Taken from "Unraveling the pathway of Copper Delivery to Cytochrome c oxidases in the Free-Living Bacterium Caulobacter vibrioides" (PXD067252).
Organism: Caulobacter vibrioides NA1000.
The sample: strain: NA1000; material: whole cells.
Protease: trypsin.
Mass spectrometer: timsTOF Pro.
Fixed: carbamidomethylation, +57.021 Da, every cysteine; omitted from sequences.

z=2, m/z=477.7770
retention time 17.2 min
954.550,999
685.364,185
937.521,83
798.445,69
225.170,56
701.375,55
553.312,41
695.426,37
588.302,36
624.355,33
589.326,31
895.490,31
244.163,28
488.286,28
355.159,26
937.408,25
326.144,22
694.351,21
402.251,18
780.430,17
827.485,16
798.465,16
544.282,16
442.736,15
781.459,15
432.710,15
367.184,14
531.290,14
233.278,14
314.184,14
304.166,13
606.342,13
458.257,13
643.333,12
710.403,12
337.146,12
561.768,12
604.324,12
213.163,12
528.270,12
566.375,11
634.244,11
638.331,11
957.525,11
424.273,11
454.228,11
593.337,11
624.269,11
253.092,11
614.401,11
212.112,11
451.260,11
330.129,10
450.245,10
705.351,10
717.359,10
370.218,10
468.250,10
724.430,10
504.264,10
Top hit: RLPGEAVGR
Confidence in the match: 99%
Modifications: none
Elemental formula: C40H71N15O12
Mass error: -1.3 ppm
Species: Caulobacter vibrioides
Observed mass: 953.539 Da
Fragment matches: 304.166 b6-NH3 2+, 314.184 y3-NH3, 402.251 y4, 424.273 b4, 531.290 y5, 553.312 b5, 588.302 y6, 606.342 b6-H2O, 624.355 b6, 685.364 y7, 780.430 b8, 798.445 y8, 954.550 precursor